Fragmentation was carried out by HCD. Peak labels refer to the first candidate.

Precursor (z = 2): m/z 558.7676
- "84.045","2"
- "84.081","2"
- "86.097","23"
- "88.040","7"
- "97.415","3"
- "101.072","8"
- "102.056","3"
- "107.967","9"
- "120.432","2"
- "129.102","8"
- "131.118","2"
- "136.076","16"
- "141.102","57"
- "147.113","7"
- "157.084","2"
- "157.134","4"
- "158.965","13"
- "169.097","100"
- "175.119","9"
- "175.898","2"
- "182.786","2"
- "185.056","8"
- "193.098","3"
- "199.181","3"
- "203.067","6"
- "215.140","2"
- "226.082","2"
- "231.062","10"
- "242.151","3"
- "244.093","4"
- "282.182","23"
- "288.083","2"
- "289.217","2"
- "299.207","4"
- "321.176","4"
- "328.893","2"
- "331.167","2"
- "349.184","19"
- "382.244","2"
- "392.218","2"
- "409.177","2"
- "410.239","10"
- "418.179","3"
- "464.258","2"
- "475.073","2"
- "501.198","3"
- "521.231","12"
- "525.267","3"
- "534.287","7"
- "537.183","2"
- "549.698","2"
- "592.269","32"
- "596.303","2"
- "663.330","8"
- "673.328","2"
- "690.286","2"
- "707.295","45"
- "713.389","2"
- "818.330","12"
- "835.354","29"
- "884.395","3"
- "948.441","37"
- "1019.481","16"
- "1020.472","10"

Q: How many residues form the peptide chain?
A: 11 amino acid residues.

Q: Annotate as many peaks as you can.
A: 84.05: Imm-Q-NH3, 86.10: Imm-L/I, 88.04: Imm-D, 101.07: Imm-Q, 141.10: a2, 169.10: b2, 175.12: y1, 185.06: int. DS-H2O, 203.07: int. DS, 242.15: int. LQ, 244.09: int. QD, 282.18: b3, 349.18: y3, 382.24: a4, 409.18: y8-H2O++, 410.24: b4, 418.18: y8++, 521.23: y5, 525.27: b5, 592.27: y6, 596.30: b6, 707.30: y7, 818.33: y8-NH3, 835.35: y8, 948.44: y9, 1019.48: y10

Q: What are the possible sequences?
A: PALQDAGDSSR
Probability: 99%